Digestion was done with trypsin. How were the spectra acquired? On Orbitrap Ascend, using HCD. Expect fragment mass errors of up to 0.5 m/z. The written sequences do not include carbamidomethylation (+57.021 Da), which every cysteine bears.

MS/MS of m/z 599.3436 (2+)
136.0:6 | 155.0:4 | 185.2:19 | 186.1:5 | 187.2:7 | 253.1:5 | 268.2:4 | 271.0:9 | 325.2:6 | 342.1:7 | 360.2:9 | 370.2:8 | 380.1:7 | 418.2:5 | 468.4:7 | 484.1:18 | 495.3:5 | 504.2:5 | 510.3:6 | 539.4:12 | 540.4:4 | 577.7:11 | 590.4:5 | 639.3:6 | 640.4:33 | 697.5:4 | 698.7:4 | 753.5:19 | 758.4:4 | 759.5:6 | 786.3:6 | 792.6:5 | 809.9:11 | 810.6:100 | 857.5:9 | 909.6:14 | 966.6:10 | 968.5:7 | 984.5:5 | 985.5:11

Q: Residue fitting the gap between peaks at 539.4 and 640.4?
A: For a gap of 101.0, the match is threonine (T), with residue mass 101.0.

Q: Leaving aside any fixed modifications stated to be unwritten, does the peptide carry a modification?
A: Yes, this peptide has a heavy SILAC label on R13.

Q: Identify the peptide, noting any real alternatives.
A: GSSGVGLTAAVLR[Label:13C(6)15N(4)] (0.99)

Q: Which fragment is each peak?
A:
  810.6 y8
  640.4 y6
  753.5 y7
  185.2 y1
  484.1 y10(2+)
  909.6 y9
  539.4 y5
  985.5 a12
  966.6 y10
  360.2 a5
  271.0 b4-H2O
  370.2 b5-H2O
  468.4 y4
  590.4 precursor-H2O(2+)
  792.6 y8-H2O

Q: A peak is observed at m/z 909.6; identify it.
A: m/z 909.6 is assigned as y9, that is, the last 9 residues (VGLTAAVLR), charge 1+.

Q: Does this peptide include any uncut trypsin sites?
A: No missed sites.

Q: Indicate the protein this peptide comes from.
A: DNA replication licensing factor MCM7 (MCM7, P33993), residues 408 to 420.

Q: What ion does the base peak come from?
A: What appears at m/z 810.6 is y8, namely the last 8 residues (GLTAAVLR), charge 1+.